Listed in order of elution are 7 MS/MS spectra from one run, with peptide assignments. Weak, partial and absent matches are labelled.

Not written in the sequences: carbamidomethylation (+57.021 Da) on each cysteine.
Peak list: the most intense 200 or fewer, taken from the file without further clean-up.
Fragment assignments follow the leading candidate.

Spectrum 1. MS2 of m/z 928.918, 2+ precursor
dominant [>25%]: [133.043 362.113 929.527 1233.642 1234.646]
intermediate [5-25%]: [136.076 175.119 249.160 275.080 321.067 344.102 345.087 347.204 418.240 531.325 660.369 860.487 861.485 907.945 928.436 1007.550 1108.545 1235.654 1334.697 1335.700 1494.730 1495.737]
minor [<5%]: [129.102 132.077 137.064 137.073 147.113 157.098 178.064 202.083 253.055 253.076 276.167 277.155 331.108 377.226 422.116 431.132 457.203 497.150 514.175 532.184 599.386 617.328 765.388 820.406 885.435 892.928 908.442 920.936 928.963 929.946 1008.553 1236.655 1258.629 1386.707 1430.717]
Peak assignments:
| m/z | ion |
|---|---|
| 1233.642 | y11 |
| 1234.646 | y11+i |
| 133.043 | imm C(cam) |
| 362.113 | b3 |
| 1235.654 | y11+2i |
| 860.487 | y8 |
| 1334.697 | y12 |
| 1007.550 | y9 |
| 175.119 | y1 |
| 1495.737 | y13+i |
| 1494.730 | y13 |
| 1335.700 | y12+i |
| 347.204 | y3 |
| 660.369 | y6 |
| 531.325 | y5 |
| 418.240 | y4 |
| 861.485 | y8+i |
| 344.102 | b3-18 |
| 321.067 | internal-CC |
| 345.087 | b3-17 |
| 1236.655 | y11+3i |
| 1008.553 | y9+i |
| 422.116 | internal-CCT |
| 202.083 | b2 |
| 617.328 | y11^2 |
| 276.167 | y2 |
Ranked matches:
#1 NSCCTPEFTVELAATR as its M+1 isotope | firm
Theoretical neutral mass: 1854.8240 Da
Cleavages seen: 12 of 15
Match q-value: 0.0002
Protein match: Folate receptor-like domain-containing protein (NEMVEDRAFT_v1g96929, A7RXK6)
Precursor neutral mass: 1855.821 Da (M+1 peak)
Residues the ladder does not order: N1-S2, P6-E7, T9-V10

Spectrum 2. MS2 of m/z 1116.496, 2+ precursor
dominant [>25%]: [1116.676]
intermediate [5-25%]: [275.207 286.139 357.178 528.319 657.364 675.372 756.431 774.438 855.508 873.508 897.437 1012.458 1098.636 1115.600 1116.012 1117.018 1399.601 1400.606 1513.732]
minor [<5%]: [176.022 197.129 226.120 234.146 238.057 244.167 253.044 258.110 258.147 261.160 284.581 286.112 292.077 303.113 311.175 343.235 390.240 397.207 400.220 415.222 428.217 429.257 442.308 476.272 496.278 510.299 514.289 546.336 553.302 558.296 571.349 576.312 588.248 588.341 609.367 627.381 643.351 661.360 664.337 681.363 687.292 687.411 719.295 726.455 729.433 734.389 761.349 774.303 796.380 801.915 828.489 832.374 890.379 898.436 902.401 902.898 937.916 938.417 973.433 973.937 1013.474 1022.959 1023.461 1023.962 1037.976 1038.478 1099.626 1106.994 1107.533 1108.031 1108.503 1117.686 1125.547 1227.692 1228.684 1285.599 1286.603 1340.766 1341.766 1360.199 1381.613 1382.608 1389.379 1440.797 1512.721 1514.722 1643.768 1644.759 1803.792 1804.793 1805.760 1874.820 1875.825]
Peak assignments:
| m/z | ion |
|---|---|
| 1399.601 | y11 |
| 286.139 | b3 |
| 1400.606 | y11+i |
| 897.437 | y7 |
| 357.178 | b4 |
| 275.207 | y2 |
| 1012.458 | y8 |
| 1513.732 | y12+i |
| 1643.768 | y13 |
| 681.363 | y5 |
| 1285.599 | y10 |
| 1512.721 | y12 |
| 1803.792 | y14 |
| 719.295 | b7 |
| 428.217 | b5 |
| 588.248 | b6 |
| 553.302 | y4 |
| 1125.547 | y9 |
| 937.916 | y15^2 |
| 902.401 | y14^2 |
| 1804.793 | y14+i |
| 1382.608 | y11-17 |
| 1106.994 | precursor-18^2 |
| 973.433 | y16^2 |
| 664.337 | y5-17 |
| 400.220 | a5 |
| 1874.820 | y15 |
| 938.417 | y15^2+i |
| 902.898 | y14^2+i |
| 1108.503 | y9-17 |
| 1644.759 | y13+i |
| 832.374 | b8 |
| 898.436 | y7+i |
| 1023.962 | y17^2+2i |
| 1381.613 | y11-18 |
| 303.113 | internal-AAC |
| 973.937 | y16^2+i |
| 1022.959 | y17^2 |
| 1875.825 | y15+i |
| 390.240 | y3 |
| 796.380 | y6 |
| 1107.533 | y9-18 |
| 1023.461 | y17^2+i |
| 1286.603 | y10+i |
| 258.147 | a3 |
Ranked matches:
#1 ADVAACMLNCLDTDQYDKK as its M+1 isotope | firm
Theoretical neutral mass: 2229.9704 Da
Cleavages seen: 16 of 18
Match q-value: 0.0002
Protein match: NAD(P)-binding domain-containing protein (NEMVEDRAFT_v1g217783, A7SUR8)
Precursor neutral mass: 2230.977 Da (M+1 peak)
Residues the ladder does not order: A1-D2

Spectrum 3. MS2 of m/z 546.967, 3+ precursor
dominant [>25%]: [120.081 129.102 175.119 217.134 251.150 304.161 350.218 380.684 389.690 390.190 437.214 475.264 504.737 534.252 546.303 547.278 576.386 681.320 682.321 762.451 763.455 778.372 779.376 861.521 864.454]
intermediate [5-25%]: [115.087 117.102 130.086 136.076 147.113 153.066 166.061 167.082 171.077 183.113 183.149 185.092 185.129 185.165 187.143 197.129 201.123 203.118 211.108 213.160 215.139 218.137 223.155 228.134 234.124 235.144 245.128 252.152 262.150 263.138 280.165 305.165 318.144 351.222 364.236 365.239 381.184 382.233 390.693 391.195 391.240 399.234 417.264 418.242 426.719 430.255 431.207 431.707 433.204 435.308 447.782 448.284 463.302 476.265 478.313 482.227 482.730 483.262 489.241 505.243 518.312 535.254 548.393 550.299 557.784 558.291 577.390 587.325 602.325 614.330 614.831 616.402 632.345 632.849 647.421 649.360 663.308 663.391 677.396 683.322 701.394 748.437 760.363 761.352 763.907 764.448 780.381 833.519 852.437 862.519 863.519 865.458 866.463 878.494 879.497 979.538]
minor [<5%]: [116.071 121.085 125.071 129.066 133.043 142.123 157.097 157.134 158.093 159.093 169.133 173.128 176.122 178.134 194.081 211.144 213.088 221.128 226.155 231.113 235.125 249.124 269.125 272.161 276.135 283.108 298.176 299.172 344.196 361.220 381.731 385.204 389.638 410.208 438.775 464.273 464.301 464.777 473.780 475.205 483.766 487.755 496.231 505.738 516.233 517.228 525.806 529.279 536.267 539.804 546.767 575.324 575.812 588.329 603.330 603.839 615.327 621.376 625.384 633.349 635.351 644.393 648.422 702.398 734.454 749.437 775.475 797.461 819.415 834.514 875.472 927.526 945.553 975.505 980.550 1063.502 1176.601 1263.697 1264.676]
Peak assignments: none made
Ranked matches: no confident match
Precursor neutral mass: 1637.879 Da

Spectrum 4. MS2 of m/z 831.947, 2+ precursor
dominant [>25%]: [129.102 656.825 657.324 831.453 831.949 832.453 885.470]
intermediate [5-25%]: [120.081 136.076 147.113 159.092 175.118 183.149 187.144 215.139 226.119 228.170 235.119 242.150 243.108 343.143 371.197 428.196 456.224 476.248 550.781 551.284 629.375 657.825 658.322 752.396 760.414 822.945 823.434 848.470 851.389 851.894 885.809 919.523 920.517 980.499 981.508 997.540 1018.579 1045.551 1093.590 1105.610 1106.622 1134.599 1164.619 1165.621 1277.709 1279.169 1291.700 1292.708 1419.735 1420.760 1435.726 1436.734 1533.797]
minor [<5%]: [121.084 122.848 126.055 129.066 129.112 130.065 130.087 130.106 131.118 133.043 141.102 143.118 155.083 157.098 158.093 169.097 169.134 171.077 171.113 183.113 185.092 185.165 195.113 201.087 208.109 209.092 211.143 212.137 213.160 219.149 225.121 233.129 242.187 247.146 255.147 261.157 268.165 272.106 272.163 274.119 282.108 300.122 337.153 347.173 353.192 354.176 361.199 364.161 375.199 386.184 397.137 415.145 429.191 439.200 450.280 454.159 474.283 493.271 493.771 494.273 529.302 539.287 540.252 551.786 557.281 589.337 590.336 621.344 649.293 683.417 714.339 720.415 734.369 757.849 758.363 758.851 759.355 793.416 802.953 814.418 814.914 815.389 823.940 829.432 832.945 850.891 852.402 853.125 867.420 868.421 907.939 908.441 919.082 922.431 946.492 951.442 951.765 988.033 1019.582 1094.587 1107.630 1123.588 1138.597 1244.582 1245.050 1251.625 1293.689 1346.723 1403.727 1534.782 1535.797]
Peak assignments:
| m/z | ion |
|---|---|
| 1105.610 | y9 |
| 159.092 | imm W |
| 175.118 | y1 |
| 919.523 | y7 |
| 1106.622 | y9+i |
| 1292.708 | y10+i |
| 1291.700 | y10 |
| 822.945 | precursor-17^2 |
| 120.081 | imm F |
| 1419.735 | y11 |
| 371.197 | b3 |
| 1533.797 | y12 |
| 1018.579 | y8 |
| 848.470 | y6 |
| 226.119 | b2-17 |
| 361.199 | y2 |
| 621.344 | y4 |
| 1107.630 | y9+2i |
| 557.281 | b4 |
| 375.199 | internal-QVF |
| 814.418 | b7 |
| 1019.582 | y8+i |
| 129.112 | imm R |
| 720.415 | y5 |
| 354.176 | b3-17 |
| 121.084 | imm F+i |
| 474.283 | y3 |
| 353.192 | b3-18 |
| 540.252 | b4-17 |
| 158.093 | y1-17 |
Ranked matches:
#1 KNQWSVAQVFIWR as its M+1 isotope | firm
Theoretical neutral mass: 1660.8838 Da
Cleavages seen: 12 of 12
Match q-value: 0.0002
Protein match: Methyltransferase type 11 domain-containing protein (NEMVEDRAFT_v1g178601, A7RJ18)
Precursor neutral mass: 1661.879 Da (M+1 peak)
Residues the ladder does not order: none

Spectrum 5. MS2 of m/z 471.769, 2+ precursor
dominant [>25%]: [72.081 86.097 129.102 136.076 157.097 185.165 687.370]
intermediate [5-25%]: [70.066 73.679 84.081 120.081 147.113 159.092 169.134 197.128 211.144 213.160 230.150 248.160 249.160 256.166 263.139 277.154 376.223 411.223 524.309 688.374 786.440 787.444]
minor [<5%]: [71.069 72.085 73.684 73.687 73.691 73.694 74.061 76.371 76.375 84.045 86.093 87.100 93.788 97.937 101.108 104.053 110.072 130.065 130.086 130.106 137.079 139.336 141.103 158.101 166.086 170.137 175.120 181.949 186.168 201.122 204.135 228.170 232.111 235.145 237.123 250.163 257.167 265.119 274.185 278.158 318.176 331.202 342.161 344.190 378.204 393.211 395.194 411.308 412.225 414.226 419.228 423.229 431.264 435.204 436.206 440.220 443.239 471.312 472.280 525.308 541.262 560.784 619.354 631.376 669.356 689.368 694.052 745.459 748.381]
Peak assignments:
| m/z | ion |
|---|---|
| 129.102 | a1 |
| 157.097 | b1 |
| 86.097 | imm L/I |
| 687.370 | y5 |
| 72.081 | imm V |
| 136.076 | imm Y |
| 248.160 | y2 |
| 411.223 | y3 |
| 277.154 | internal-YL |
| 249.160 | internal-YL-28 |
| 147.113 | y1 |
| 524.309 | y4 |
| 688.374 | y5+i |
| 256.166 | b2 |
| 786.440 | y6 |
| 84.081 | imm K-17 |
| 263.139 | internal-VY |
| 376.223 | internal-VYL |
| 787.444 | y6+i |
| 230.150 | y2-18 |
| 130.106 | a1+i |
| 130.086 | y1-17 |
| 412.225 | y3+i |
| 265.119 | internal-YT |
| 419.228 | b3 |
| 440.220 | internal-YLY |
| 235.145 | internal-VY-28 |
| 158.101 | b1+i |
| 237.123 | internal-YT-28 |
| 344.190 | y5^2 |
| 541.262 | internal-YLYT |
| 378.204 | internal-LYT |
| 87.100 | imm L/I+i |
| 669.356 | y5-18 |
| 393.211 | y3-18 |
| 74.061 | imm T |
| 137.079 | imm Y+i |
| 525.308 | y4+i |
| 250.163 | internal-YL-28+i |
| 278.158 | internal-YL+i |
| 257.167 | b2+i |
| 101.108 | imm K |
| 228.170 | a2 |
Ranked matches:
#1 (carb)-LVYLYTK | good
Theoretical neutral mass: 941.5222 Da
Cleavages seen: 6 of 6
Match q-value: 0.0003
Protein match: Large ribosomal subunit protein eL34 (NEMVEDRAFT_v1g237122, A7SCX9)
Precursor neutral mass: 941.523 Da
Residues the ladder does not order: none

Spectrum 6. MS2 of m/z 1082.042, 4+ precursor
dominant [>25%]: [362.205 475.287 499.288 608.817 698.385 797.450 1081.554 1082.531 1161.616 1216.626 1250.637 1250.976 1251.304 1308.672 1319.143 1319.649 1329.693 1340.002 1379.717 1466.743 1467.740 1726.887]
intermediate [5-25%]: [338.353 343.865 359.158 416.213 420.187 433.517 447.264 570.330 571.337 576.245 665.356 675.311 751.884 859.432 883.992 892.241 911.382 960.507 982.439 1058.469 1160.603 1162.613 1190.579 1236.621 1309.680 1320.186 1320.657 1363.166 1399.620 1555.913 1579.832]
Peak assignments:
| m/z | ion |
|---|---|
| 362.205 | y3 |
| 1161.616 | y10 |
| 1466.743 | y13 |
| 797.450 | b9 |
| 1467.740 | y13+i |
| 1319.649 | y23^2+i |
| 1216.626 | b12 |
| 1379.717 | y12 |
| 1319.143 | y23^2 |
| 1308.672 | y11 |
| 1329.693 | b13 |
| 698.385 | b8 |
| 1726.887 | y15 |
| 475.287 | y4 |
| 499.288 | b6 |
| 570.330 | b7 |
| 420.187 | internal-YQQ |
| 1309.680 | y11+i |
| 1579.832 | y14 |
| 359.158 | internal-TQE |
| 1162.613 | y10+i |
| 960.507 | b10 |
| 571.337 | b7+i |
Ranked matches:
#1 LGGSALAQVYQQIGDVSPDMDNPQLFISAFNTTQELLSQK as its M+1 isotope | good
Theoretical neutral mass: 4323.1369 Da
Cleavages seen: 16 of 39
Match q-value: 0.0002
Protein match: Phosphoribosylformylglycinamidine synthase (NEMVEDRAFT_v1g79992, A7RFF5)
Precursor neutral mass: 4324.139 Da (M+1 peak)
Residues the ladder does not order: L1-L6, G14-S17, P18-L25, N31-L36, S38-K40

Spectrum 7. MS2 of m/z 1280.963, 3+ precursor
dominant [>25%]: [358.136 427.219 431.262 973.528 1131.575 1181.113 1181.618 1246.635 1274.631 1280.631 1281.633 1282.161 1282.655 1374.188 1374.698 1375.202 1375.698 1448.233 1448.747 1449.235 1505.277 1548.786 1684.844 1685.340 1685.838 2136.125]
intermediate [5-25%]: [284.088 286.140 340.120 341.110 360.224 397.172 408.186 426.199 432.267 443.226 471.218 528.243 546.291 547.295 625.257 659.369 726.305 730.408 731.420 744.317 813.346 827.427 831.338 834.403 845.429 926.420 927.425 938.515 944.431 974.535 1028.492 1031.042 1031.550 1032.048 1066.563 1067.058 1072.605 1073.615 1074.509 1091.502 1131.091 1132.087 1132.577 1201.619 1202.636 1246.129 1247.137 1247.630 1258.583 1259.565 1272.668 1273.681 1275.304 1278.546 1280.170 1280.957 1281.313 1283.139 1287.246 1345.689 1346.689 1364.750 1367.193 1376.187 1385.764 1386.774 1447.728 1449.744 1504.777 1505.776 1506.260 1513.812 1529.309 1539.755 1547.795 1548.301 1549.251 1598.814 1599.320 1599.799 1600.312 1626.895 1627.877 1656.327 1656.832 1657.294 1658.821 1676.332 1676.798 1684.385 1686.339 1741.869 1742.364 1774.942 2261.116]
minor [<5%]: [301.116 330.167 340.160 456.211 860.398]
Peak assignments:
| m/z | ion |
|---|---|
| 1374.698 | y26^2 |
| 1448.233 | y27^2 |
| 1375.202 | y26^2+i |
| 1375.698 | y26^2+2i |
| 1685.340 | y32^2+i |
| 1684.844 | y32^2 |
| 431.262 | y4 |
| 1685.838 | y32^2+2i |
| 358.136 | b4 |
| 1181.618 | y22^2+i |
| 1246.635 | y23^2 |
| 1505.277 | y28^2+i |
| 1131.575 | y21^2 |
| 1274.631 | precursor-17^3 |
| 1181.113 | y22^2 |
| 973.528 | y9 |
| 1247.137 | y23^2+i |
| 1272.668 | y12 |
| 1201.619 | y11 |
| 1686.339 | y32^2+3i |
| 1385.764 | y13 |
| 974.535 | y9+i |
| 1599.320 | y30^2+i |
| 1505.776 | y28^2+2i |
| 1504.777 | y28^2 |
| 845.429 | y8 |
| 471.218 | b5 |
| 1598.814 | y30^2 |
| 432.267 | y4+i |
| 1386.774 | y13+i |
| 944.431 | b10 |
| 1656.832 | y31^2+i |
| 1072.605 | y10 |
| 938.515 | y17^2 |
| 528.243 | b6 |
| 730.408 | y7 |
| 1656.327 | y31^2 |
| 443.226 | a5 |
| 1247.630 | y23^2+2i |
| 659.369 | y6 |
| 1273.681 | y12+i |
| 360.224 | y3 |
| 341.110 | b4-17 |
| 1539.755 | y29-17^2 |
| 1774.942 | y16 |
| 340.120 | b4-18 |
| 1091.502 | b11 |
| 927.425 | b10-18+i |
| 547.295 | y5+i |
| 546.291 | y5 |
| 1676.332 | y32-17^2 |
| 1627.877 | y15 |
| 625.257 | b7-18 |
| 1258.583 | b13-18 |
| 1259.565 | b13-17 |
| 1073.615 | y10+i |
| 744.317 | b8 |
| 831.338 | b9 |
| 286.140 | internal-DLG |
| 827.427 | y8-18 |
| 813.346 | b9-18 |
| 926.420 | b10-18 |
| 726.305 | b8-18 |
| 301.116 | internal-GQD |
Ranked matches:
#1 GGQDLGDTSLFGQAMVEAGETFLQ(deam)LAEVKDALDANVK as its M+2 isotope | tentative
#2 GGQDLGDTSLFGQ(deam)AMVEAGETFLQLAEVKDALDANVK as its M+2 isotope | tentative
Protein match: Endophilin-A (NEMVEDRAFT_v1g194841, A7SYP4)
Precursor neutral mass: 3839.867 Da (M+2 peak)

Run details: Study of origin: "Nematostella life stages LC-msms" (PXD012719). Derived from Nematostella vectensis. Digestion was done with trypsin. Spectra were acquired by HCD fragmentation; the instrument was Q Exactive.